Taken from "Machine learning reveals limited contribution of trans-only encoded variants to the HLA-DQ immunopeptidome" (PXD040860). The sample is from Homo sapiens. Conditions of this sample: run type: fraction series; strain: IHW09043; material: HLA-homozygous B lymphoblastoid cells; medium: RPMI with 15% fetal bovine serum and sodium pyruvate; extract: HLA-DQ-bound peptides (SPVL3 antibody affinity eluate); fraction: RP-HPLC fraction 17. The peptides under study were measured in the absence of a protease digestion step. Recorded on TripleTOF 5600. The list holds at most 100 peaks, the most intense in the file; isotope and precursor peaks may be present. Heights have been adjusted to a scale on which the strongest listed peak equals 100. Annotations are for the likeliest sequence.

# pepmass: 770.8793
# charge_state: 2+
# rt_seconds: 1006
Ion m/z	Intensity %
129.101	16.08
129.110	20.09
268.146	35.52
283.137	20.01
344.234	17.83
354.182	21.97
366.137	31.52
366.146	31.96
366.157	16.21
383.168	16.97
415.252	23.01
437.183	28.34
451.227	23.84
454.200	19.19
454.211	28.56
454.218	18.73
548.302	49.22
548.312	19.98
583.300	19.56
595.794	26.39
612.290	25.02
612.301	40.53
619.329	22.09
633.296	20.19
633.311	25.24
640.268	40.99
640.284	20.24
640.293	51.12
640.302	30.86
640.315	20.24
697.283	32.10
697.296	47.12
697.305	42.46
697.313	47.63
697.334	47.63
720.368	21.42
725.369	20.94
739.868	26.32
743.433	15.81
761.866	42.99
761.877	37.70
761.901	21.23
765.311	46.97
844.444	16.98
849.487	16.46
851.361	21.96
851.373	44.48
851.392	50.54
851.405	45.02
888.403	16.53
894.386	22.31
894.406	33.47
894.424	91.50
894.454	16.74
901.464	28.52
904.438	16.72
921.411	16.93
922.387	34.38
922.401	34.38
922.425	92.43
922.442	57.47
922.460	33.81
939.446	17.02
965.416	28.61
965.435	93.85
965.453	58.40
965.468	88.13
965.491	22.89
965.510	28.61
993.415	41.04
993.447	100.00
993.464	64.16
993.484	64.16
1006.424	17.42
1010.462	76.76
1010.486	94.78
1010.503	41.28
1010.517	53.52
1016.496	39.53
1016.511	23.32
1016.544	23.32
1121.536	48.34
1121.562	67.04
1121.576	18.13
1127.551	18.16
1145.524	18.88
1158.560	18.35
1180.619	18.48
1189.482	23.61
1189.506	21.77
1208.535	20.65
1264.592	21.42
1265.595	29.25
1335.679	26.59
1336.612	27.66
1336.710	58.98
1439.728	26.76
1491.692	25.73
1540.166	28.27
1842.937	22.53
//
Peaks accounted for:
m/z 993.447: b10
m/z 922.425: b9
m/z 894.424: a9
m/z 965.453: a10
m/z 548.302: y6
m/z 1121.536: b11
m/z 851.373: b8
m/z 697.305: b6
m/z 761.877: precursor-H2O^2+
m/z 268.146: b2
m/z 366.137: b3-NH3
m/z 1265.595: b13
m/z 901.464: y11
m/z 437.183: b4-NH3
m/z 595.794: b12-H2O^2+
m/z 633.311: b13^2+
m/z 612.290: a5
m/z 451.227: y11^2+
m/z 619.329: y7
m/z 1208.535: b12
m/z 640.284: b5
m/z 129.110: imm(R)
m/z 283.137: int(GPGA)
m/z 454.200: b4
m/z 1158.560: y13
m/z 844.444: y10
m/z 383.168: b3
m/z 904.438: b9-H2O
Best candidate: (-17.03)-QRDAWGPGAAKSGVGT
Estimated confidence: 0.99
Molecular formula: C66H101N21O22
Calculated monoisotopic mass: 1539.7430 Da
Intensity explained: 29%
Bonds covered: 11 of 15
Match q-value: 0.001
Protein match: Transferrin receptor protein 1 (TFRC, P02786)
Residues: 408-423
Organism: Homo sapiens
Order taken from the database: Q1-R2, P7-G8, V14-T16